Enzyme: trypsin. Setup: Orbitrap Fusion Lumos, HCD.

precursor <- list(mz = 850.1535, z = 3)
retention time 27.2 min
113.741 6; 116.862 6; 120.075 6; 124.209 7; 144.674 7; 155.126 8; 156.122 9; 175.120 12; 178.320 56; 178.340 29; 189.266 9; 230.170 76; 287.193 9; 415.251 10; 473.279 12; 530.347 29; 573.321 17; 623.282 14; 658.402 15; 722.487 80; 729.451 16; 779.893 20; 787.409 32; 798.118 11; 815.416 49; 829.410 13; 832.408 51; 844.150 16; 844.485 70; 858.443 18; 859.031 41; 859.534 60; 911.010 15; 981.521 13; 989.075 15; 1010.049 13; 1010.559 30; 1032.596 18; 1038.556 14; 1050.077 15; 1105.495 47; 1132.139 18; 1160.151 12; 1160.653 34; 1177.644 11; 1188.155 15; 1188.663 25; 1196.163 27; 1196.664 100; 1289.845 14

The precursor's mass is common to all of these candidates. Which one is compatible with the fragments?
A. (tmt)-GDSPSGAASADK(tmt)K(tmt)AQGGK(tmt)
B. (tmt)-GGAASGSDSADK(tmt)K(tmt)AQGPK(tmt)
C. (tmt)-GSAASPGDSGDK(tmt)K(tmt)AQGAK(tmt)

B ((tmt)-GGAASGSDSADK(tmt)K(tmt)AQGPK(tmt)). Counting the matched b and y ions gives 1 for A, 12 for B and 1 for C.

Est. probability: 99%
Identified fragments: 230.170 is cleaved tag, 287.193 is b1, 415.251 is b3, 530.347 is y3, 573.321 is b5, 658.402 is y4, 722.487 is y7++, 729.451 is y5, 832.408 is b8, 844.150 is precursor-H2O+++, 844.485 is precursor-NH3+++, 859.031 is y10++, 859.534 is y10++ M+1, 1010.049 is b15++, 1010.559 is b15++ M+1, 1038.556 is b16++, 1105.495 is b11